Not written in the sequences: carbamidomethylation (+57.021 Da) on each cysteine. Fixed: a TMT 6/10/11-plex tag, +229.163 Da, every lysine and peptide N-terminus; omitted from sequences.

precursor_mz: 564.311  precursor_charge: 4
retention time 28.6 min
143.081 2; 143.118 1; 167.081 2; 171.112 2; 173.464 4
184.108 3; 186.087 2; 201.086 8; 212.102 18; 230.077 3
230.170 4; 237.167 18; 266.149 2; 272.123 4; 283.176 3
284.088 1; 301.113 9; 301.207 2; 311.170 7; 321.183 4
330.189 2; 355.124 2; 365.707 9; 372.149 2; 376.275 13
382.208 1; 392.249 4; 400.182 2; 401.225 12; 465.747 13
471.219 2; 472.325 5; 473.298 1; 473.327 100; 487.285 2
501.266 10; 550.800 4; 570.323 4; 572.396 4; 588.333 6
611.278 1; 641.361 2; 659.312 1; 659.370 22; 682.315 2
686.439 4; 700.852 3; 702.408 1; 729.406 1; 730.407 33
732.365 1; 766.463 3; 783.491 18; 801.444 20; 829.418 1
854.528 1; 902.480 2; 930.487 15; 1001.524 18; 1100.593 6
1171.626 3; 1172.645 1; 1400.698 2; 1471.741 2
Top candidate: AWTAAAEAVANDAPNVPK - firm, 99%
Modified residues: only the fixed ones
Elemental formula: C95[13C]8H162N24[15N]2O30
Intensity explained: 81%
Bonds covered: 16 of 17
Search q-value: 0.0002
From protein: J domain-containing protein (CTHT_0047810, G0SAU4)
Location: 490-507
Measured neutral mass: 2253.215 Da
Residues whose order the peaks leave open: N11-D12
Identified fragments: {"473.327": "y2", "730.407": "b5", "659.370": "b4", "801.444": "b6", "212.102": "PN internal", "237.167": "y2(2+)", "783.491": "y5", "1001.524": "b8", "930.487": "b7", "376.275": "y1", "301.113": "AND internal", "201.086": "AE internal", "311.170": "PNV internal", "588.333": "b3", "1100.593": "b9", "230.170": "tag ion", "272.123": "AAE internal", "572.396": "y3", "686.439": "y4", "392.249": "y5(2+)", "570.323": "b3-H2O", "230.077": "ND internal", "1171.626": "b10", "766.463": "y5-NH3", "184.108": "PN-CO internal", "1471.741": "b13", "372.149": "ANDA internal", "487.285": "b2", "1400.698": "b12", "400.182": "VAND internal", "171.112": "AV internal", "186.087": "AN internal", "301.207": "b1", "641.361": "b4-H2O", "143.081": "AA internal", "382.208": "APNV internal", "854.528": "y6", "143.118": "AV-CO internal", "702.408": "a5"}

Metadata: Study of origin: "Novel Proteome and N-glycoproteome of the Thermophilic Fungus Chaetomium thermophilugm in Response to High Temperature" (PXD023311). This sample is of Thermochaetoides thermophila origin. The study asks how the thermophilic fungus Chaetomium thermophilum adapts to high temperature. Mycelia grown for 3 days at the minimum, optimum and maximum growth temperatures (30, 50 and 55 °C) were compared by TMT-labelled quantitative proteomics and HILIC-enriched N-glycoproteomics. Recorded for this sample: strain: CGMCC 3.17990; material: mycelium; medium: CCM medium; time: 3 days growth; temperature: 30, 50 and 55 °C mixed in one TMT set; fraction: 3. Proteolytic enzyme: trypsin. For these measurements the instrument was Q Exactive Plus and fragmentation was done by HCD.